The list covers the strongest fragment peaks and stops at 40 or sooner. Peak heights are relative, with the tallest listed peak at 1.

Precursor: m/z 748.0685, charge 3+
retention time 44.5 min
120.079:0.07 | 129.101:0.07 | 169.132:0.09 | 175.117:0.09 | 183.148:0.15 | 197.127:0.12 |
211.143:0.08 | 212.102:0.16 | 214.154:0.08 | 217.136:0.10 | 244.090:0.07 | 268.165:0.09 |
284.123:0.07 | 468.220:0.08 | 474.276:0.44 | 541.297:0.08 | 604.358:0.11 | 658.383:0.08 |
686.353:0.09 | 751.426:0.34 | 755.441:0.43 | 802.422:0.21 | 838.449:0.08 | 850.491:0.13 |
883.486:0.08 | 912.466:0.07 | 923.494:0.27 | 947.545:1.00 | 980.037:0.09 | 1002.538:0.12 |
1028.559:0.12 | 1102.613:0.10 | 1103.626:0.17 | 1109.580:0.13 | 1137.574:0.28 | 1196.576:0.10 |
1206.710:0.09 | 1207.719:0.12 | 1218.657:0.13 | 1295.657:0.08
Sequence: ADPLGLEAEKDGVPVFK[Carbamidomethyl]FPR
Chance of being right: 0.85
Molecular formula: C103H160N26O30; Intensity explained: 62%; Bond coverage: 13 of 19; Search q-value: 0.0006; Protein match: Cytosolic 10-formyltetrahydrofolate dehydrogenase (Aldh1l1, Q8R0Y6); Position in protein: 39-58; Organism: Mus musculus; Measured neutral mass: 2241.184 Da; Order not shown by the fragments: A1-D2, G5-L6, E7-K10, F18-P19
Ion assignments: immonium F at 120.079, int(VP-CO) at 169.132, y1 at 175.117, int(PL-CO) at 183.148, int(VP) at 197.127, int(PL) at 211.143, int(PLG) at 268.165, b3 at 284.123, y7 2+ at 474.276, y4 at 604.358, y5 at 751.426, y14 2+ at 838.449, y6 at 850.491, b17 2+ at 912.466, y16 2+ at 923.494, y7 at 947.545, y17 2+ at 980.037, y18 2+ at 1028.559, y9 at 1103.626, b12 at 1196.576, y10 at 1218.657, b13 at 1295.657

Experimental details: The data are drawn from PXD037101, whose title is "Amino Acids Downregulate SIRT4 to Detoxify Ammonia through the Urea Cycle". organism=Mus musculus. The protease here was trypsin. Mass spectrometer: Orbitrap Fusion Lumos. Fragmentation method: HCD.